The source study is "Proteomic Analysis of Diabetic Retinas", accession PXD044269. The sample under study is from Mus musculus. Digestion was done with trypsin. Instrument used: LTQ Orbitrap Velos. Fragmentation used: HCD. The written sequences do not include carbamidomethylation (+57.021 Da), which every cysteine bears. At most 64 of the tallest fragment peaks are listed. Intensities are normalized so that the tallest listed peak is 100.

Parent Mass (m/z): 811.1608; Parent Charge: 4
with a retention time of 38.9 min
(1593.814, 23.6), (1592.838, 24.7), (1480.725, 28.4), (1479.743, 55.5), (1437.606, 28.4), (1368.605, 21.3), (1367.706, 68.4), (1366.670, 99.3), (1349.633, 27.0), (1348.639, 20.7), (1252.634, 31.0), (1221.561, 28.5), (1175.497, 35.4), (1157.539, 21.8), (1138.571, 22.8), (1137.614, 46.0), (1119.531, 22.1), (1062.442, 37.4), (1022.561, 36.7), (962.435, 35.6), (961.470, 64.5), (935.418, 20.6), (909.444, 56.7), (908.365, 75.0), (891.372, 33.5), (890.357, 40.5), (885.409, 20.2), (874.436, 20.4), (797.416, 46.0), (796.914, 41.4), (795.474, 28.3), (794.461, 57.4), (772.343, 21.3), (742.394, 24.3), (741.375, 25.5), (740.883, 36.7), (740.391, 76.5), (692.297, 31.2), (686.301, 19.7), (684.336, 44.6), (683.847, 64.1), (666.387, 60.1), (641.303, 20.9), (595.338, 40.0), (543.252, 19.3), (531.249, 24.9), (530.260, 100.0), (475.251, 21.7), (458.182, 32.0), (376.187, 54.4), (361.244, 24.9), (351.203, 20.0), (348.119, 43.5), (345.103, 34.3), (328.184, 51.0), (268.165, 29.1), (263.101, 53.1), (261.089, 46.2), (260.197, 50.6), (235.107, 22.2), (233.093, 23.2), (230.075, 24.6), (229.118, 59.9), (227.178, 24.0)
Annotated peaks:
260.197  y2
361.244  y3
595.338  y5
666.387  y6
1137.614  y10
1252.634  y11
1366.670  y12
683.847  y12^2
1479.743  y13
740.391  y13^2
1592.838  y14
348.119  b3
908.365  b8
1062.442  b10
1437.606  b13
1349.633  y12-17
890.357  b8-18
268.165  internal PGL
328.184  internal DLV
345.103  internal NDD
376.187  internal LFD
530.260  internal PGLFD
Possible sequences:
  TDMESSKEPGLFDLVIINDDLDKAYATLK - 0.90
Mods: none; Molecular formula: C143H229N33O50S; Calculated mass: 3240.6112 Da; Cleavages seen: 13 of 28; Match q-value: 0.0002; Source protein: Guanylate kinase (Guk1, Q64520); Residues: 154-182; Taxon: Mus musculus; Precursor neutral mass: 3240.614 Da